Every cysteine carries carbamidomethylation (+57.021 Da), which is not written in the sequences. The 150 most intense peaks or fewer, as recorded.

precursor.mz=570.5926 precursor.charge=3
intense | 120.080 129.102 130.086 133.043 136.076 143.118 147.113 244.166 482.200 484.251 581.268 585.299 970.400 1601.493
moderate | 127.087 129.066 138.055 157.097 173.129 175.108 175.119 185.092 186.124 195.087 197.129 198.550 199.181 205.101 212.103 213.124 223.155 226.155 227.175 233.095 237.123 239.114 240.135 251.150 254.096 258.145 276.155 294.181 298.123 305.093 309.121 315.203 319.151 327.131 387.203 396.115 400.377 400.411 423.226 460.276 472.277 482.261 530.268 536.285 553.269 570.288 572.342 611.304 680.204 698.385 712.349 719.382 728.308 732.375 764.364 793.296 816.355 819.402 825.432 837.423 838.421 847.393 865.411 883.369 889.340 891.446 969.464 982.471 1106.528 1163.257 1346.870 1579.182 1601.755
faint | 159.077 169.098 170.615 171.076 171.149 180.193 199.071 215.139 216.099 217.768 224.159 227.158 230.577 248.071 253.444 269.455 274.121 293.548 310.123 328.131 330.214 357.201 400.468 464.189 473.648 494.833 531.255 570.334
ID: HTDQVM(ox)YSCGSLAPK
Estimated confidence: confident, 99%
Chemical formula: C71H112N20O25S2 | Matched intensity: 37% | Bond coverage: 10 of 14 | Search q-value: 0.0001 | Protein: HEAT repeat protein (G4LVD2) | Protein's organism: Schistosoma mansoni | Residues the ladder does not order: H1-T2, D3-Q4, G10-L12
Marked peaks: 129.102 is y_1-H2O | 130.086 is y_1-NH3 | 133.043 is immonium C(cam) | 136.076 is immonium Y | 147.113 is y_1 | 226.155 is y_2-H2O | 227.158 is y_2-H2O M+1 | 239.114 is b_2 | 240.135 is int. GSL-H2O | 244.166 is y_2 | 258.145 is int. GSL | 305.093 is int. SCG | 315.203 is y_3 | 464.189 is b_4-H2O | 482.200 is b_4 | 572.342 is y_6 | 581.268 is b_5 | 728.308 is b_6 | 732.375 is y_7 | 819.402 is y_8 | 982.471 is y_9

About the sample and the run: Sample from Schistosoma mansoni. Sample conditions: material: esophageal fragment; time: adult, 45 days after mouse infection. The protease here was trypsin.